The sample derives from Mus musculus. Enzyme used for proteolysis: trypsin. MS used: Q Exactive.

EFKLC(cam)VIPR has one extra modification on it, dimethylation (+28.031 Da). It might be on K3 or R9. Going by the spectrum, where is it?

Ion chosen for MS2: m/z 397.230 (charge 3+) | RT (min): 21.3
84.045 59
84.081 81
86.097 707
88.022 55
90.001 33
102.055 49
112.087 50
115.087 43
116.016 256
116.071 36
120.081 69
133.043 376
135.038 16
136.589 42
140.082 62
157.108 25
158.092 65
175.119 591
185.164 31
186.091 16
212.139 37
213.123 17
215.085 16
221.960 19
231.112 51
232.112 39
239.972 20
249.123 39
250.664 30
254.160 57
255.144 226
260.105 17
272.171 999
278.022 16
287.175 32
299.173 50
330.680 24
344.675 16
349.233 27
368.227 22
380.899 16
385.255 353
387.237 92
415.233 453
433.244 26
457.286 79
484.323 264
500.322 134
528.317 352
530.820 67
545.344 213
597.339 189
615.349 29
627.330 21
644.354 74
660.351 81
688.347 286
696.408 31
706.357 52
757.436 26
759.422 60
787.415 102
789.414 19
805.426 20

y1 at 175.119, y2 at 272.171 and y3 at 385.255 can be explained by K3 but not by R9. The modification lies on K3, hence EFK(me2)LC(cam)VIPR.

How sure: strong, 90%
Labelled peaks:
272.171 → y2
86.097 → immonium L/I
175.119 → y1
415.233 → b3-H2O
133.043 → immonium C(cam)
385.255 → y3
528.317 → b4-H2O
688.347 → b5-H2O
484.323 → y4
255.144 → y2-NH3
787.415 → b6-H2O
457.286 → y7^2+
644.354 → y5
120.081 → immonium F
530.820 → y8^2+
158.092 → y1-NH3
84.045 → immonium E-H2O
254.160 → y2-H2O
706.357 → b5
112.087 → immonium R-NH3
102.055 → a1
136.589 → y2^2+
249.123 → a2
232.112 → internal C(cam)V-CO
757.436 → y6
433.244 → b3
157.108 → y1-H2O
368.227 → y3-NH3
627.330 → y5-NH3
805.426 → b6
260.105 → internal C(cam)V
344.675 → b5-H2O^2+